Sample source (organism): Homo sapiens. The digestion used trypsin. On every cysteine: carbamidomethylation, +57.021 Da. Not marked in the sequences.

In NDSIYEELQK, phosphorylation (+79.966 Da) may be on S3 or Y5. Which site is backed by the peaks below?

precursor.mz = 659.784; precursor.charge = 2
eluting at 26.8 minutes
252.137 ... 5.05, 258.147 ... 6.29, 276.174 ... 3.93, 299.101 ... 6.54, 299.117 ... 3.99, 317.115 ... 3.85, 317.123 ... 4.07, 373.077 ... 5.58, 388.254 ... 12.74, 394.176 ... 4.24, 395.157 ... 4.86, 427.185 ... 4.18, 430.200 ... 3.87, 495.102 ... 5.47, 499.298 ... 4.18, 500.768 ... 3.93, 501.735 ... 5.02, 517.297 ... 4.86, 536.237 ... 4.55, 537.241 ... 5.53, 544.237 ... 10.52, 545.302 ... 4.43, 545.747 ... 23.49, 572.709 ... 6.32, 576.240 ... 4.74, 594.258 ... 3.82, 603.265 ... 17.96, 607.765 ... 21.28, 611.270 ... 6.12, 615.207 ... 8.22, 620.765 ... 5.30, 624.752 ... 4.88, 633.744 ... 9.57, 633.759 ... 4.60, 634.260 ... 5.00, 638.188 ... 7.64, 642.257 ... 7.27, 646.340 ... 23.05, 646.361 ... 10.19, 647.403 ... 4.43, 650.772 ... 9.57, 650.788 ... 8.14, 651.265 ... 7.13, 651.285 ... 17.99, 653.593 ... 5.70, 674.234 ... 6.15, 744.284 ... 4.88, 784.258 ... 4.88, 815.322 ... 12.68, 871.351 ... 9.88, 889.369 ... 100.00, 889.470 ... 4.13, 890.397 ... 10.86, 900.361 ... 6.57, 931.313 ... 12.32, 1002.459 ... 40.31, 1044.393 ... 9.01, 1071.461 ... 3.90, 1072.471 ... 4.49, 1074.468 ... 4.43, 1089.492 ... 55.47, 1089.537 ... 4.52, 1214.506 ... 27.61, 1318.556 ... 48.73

The site that agrees with y7^2+ at 501.735, y6 at 889.369 and y7 at 1002.459 is Y5 and not S3. The modified residue is Y5: NDSIY(+79.97)EELQK.

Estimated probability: 0.99
Fragment matches:
258.147: y2-NH3
299.101: b3-H2O
317.115: b3
388.254: y3
430.200: b4
501.735: y7^2+
517.297: y4
536.237: y8-H2O^2+
594.258: y9-NH3^2+
615.207: int IY(+79.97)EE
646.340: y5
650.772: precursor-H2O^2+
651.265: precursor-NH3^2+
784.258: b6-H2O
871.351: y6-H2O
889.369: y6
931.313: b7
1002.459: y7
1044.393: b8
1071.461: y8-H2O
1072.471: y8-NH3
1089.492: y8
1318.556: precursor